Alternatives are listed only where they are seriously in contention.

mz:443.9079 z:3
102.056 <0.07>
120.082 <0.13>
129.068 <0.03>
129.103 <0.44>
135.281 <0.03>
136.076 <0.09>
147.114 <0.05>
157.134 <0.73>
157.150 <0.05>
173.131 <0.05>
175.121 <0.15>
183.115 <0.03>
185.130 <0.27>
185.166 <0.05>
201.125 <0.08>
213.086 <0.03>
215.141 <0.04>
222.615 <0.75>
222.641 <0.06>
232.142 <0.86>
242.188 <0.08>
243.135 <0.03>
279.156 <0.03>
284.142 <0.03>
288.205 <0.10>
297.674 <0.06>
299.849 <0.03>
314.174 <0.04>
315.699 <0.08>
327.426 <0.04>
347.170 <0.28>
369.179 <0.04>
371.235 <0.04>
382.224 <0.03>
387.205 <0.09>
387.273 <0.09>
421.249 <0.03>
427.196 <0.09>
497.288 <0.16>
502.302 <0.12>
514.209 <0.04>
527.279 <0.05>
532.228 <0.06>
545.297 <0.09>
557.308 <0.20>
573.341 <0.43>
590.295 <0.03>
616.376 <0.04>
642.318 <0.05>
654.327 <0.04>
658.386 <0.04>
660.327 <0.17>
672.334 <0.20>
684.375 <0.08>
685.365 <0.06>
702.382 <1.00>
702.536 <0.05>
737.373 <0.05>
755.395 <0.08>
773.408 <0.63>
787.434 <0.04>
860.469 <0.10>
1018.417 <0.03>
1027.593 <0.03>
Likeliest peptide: LKESSLDLPDGR
Confidence: firm, 98%
Modified residues: none
Bond coverage: 9 of 11
Source protein: HprK-related kinase B (C3Y92_08245, A0A4P6HJE0)
Residues: 89-100
Order not shown by the fragments: L1-K2
Explained peaks:
  102.056 immonium E
  173.131 internal SL-CO
  175.121 y1+
  183.115 internal SL-H2O
  201.125 internal SL
  213.086 internal PD
  222.615 y4++
  232.142 y2+
  242.188 b2+
  279.156 y5++
  347.170 y3+
  371.235 b3+
  387.205 b7++
  427.196 y4-NH3+
  527.279 b5-H2O+
  545.297 b5+
  557.308 y5+
  654.327 y6-H2O+
  658.386 b6+
  672.334 y6+
  755.395 b7-H2O+
  773.408 b7+

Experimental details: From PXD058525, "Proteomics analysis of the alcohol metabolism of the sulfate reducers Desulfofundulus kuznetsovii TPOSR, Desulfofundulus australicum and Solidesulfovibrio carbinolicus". Conditions of this sample: material: cells; genotype: wild type; treatment: electron donor: ethanol; dose: 20 mM; medium: sulfate basal medium with cobalt and vitamin B12; time: mid-exponential phase. Proteins were subjected to digestion with trypsin. Instrument used: Orbitrap Exploris 480. Fragmentation used: HCD.